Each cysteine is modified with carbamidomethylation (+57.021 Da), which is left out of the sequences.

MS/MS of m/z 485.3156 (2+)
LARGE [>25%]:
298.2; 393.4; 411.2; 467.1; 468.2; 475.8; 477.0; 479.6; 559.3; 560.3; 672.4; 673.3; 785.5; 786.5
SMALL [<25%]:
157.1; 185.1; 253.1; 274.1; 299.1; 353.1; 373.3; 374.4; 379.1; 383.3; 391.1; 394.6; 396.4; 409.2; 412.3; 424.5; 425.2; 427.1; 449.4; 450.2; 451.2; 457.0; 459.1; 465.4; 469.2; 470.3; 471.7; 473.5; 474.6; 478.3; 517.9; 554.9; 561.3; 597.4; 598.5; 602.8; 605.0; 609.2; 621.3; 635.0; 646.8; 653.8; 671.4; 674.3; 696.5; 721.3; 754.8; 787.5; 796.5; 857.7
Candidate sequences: {"LAILWVVR": "99%"}
Molecular formula: C48H80N12O9
Theoretical neutral mass: 968.6171 Da
Intensity explained: 34%
Bond coverage: 5 of 7
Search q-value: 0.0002
Observed mass: 968.617 Da
Peak identities: 157.1 [a2 or y1-H2O]; 185.1 [b2]; 274.1 [y2]; 298.2 [b3]; 373.3 [y3]; 393.4 [y6²⁺]; 411.2 [b4]; 559.3 [y4]; 597.4 [b5]; 672.4 [y5]; 696.5 [b6]; 785.5 [y6]; 786.5 [y6 M+1]

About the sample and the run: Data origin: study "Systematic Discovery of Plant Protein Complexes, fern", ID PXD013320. The sample was taken from Ceratopteris richardii. Conditions of this sample: run type: fraction series; material: frond extract; extract: native extract, size exclusion chromatography. The proteins were cleaved with trypsin. Instrument: Orbitrap Fusion. Fragment masses are of low resolution, good to about 0.5 m/z.